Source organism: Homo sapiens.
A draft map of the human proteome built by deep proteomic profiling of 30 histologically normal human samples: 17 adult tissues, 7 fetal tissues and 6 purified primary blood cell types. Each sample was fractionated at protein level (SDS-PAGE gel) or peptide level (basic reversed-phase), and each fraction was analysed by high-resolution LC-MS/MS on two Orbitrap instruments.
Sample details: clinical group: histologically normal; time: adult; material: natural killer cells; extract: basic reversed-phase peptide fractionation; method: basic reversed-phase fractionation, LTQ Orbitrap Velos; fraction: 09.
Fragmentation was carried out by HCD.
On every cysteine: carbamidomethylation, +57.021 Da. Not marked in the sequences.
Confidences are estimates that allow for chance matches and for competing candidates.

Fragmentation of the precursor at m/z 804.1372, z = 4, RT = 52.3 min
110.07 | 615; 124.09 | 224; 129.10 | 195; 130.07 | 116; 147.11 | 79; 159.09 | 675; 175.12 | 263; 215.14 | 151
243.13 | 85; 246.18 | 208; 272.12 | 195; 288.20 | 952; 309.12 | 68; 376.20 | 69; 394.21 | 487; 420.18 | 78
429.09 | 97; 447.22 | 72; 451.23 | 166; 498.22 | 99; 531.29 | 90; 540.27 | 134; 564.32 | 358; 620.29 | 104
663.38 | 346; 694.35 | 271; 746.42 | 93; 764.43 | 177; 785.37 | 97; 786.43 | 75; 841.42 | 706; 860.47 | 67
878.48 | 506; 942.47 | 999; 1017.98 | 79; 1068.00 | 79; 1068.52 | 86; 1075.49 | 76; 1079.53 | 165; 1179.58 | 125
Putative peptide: IEHGIITNWDDM[Oxidation]EKIWHHTFYNELR (confidence 99%)
Modifications: oxidation on M12 | Molecular formula: C146H209N39O42S | Theoretical neutral mass: 3212.5138 Da | Explained intensity: 70% | Bond coverage: 13 of 24
What each peak is: 110.07 -> immonium H, 159.09 -> immonium W, 175.12 -> y1, 215.14 -> a2, 243.13 -> b2, 288.20 -> y2, 531.29 -> y4, 540.27 -> y8²⁺, 663.38 -> b6, 694.35 -> y5, 746.42 -> b7-H2O, 764.43 -> b7, 841.42 -> y6, 860.47 -> b8-H2O, 878.48 -> b8, 942.47 -> y7, 1017.98 -> y15²⁺, 1068.00 -> b17²⁺, 1075.49 -> y16²⁺, 1079.53 -> y8, 1179.58 -> b10